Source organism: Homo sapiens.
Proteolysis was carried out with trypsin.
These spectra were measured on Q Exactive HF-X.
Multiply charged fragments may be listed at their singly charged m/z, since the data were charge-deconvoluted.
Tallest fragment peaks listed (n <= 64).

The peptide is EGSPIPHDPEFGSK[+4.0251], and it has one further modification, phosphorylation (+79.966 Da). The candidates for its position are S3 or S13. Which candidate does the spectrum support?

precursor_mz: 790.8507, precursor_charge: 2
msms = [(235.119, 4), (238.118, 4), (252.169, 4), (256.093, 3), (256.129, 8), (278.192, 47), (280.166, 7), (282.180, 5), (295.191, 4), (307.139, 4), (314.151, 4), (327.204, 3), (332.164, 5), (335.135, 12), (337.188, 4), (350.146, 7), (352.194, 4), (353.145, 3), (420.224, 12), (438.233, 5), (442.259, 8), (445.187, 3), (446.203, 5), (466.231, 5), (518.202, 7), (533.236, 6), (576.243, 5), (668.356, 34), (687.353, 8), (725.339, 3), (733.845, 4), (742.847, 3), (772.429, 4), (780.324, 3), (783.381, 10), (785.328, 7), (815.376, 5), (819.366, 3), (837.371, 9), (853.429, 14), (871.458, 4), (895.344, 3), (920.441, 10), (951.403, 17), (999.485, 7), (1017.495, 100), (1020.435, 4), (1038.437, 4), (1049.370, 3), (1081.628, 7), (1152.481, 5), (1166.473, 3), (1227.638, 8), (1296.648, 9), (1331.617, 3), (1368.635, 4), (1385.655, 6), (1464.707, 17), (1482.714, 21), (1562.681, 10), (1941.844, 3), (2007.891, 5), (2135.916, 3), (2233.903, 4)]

Agreement with y6+ at 668.356, y7+ at 783.381 and y9+ at 1017.495 is found for S3 but not for S13. Position of the modification: S3. Written out: EGS[+79.9663]PIPHDPEFGSK[+4.0251].

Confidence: confident, 99%
Fragment matches: y3+ +GSK[+4.0251] at 295.191 | y4+ +F at 442.259 | y6+ +PE at 668.356 | y7+ +D at 783.381 | y8+ +H at 920.441 | y9+ +P at 1017.495 | y11+ +PI at 1227.638 | y9-H2O+ at 999.485 | y12-H3PO4+ at 1296.648 | b3-H3PO4+ at 256.093 | b4-H3PO4+ at 353.145 | b5-H3PO4+ at 466.231 | b8-H3PO4+ at 815.376 | PHD internal at 350.146 | PHDPE internal at 576.243